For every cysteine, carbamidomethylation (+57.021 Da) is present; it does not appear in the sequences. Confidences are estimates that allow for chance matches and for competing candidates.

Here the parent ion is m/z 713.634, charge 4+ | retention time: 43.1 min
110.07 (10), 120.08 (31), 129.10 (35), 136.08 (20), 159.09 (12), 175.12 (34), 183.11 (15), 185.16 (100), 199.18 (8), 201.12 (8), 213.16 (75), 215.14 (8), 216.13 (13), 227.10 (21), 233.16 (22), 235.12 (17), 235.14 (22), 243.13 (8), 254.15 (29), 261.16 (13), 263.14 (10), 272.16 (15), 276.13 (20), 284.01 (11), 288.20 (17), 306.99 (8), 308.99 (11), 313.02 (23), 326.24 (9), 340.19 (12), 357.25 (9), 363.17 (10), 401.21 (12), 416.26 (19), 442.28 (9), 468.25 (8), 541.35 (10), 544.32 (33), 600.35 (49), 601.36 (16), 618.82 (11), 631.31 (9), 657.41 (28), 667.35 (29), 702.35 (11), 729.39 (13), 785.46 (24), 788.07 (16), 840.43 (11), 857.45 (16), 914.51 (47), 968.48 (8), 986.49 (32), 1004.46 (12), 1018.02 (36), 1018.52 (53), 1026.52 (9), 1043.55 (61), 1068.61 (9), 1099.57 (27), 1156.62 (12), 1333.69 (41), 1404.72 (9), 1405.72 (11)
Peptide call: IVIFQSKPEIQYAPHLEQEPTNLR picked at isotope +1
Confidence in the match: 0.90
Other possibilities: none close
Modified residues: none; Chemical formula: C130H204N34O38; Theoretical neutral mass: 2849.5076 Da; Explained intensity: 59%; Backbone bonds with an ion: 13 of 23; Protein: Transmembrane protein 59 (TMEM59, Q9BXS4); Protein positions: 177-200; Observed mass: 2850.507 Da (M+1 peak); Stretches of unproven order: I1-V2, F4-K7, P8-Y12, P20-N22
Identified fragments:
110.07 10 imm. H
120.08 31 imm. F
129.10 35 unassigned
136.08 20 imm. Y
159.09 12 unassigned
175.12 34 y1
183.11 15 unassigned
185.16 100 a2
199.18 8 unassigned
201.12 8 unassigned
213.16 75 b2
215.14 8 int(EI-28)
216.13 13 int(SK)
227.10 21 int(PE)
233.16 22 int(IF-28)
235.12 17 int(PH)
235.14 22 unassigned
243.13 8 int(EI)
254.15 29 unassigned
261.16 13 int(IF)
263.14 10 unassigned
272.16 15 unassigned
276.13 20 int(FQ)
284.01 11 unassigned
288.20 17 y2
306.99 8 unassigned
308.99 11 unassigned
313.02 23 unassigned
326.24 9 b3
340.19 12 int(PEI)
357.25 9 unassigned
363.17 10 int(FQS)
401.21 12 unassigned
416.26 19 unassigned
442.28 9 unassigned
468.25 8 int(PEIQ)
541.35 10 unassigned
544.32 33 unassigned
600.35 49 y5
601.36 16 unassigned
618.82 11 y10^2
631.31 9 unassigned
657.41 28 unassigned
667.35 29 y11^2
702.35 11 int(PEIQYA)
729.39 13 y6
785.46 24 unassigned
788.07 16 unassigned
840.43 11 unassigned
857.45 16 y7
914.51 47 unassigned
968.48 8 y8-18
986.49 32 y8
1004.46 12 unassigned
1018.02 36 y17^2
1018.52 53 y17^2 M+1
1026.52 9 unassigned
1043.55 61 unassigned
1068.61 9 unassigned
1099.57 27 y9
1156.62 12 unassigned
1333.69 41 y11
1404.72 9 y12
1405.72 11 y12 M+1

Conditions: Derived from Homo sapiens. Protein digestion was performed with trypsin. Ion dissociation was performed by HCD.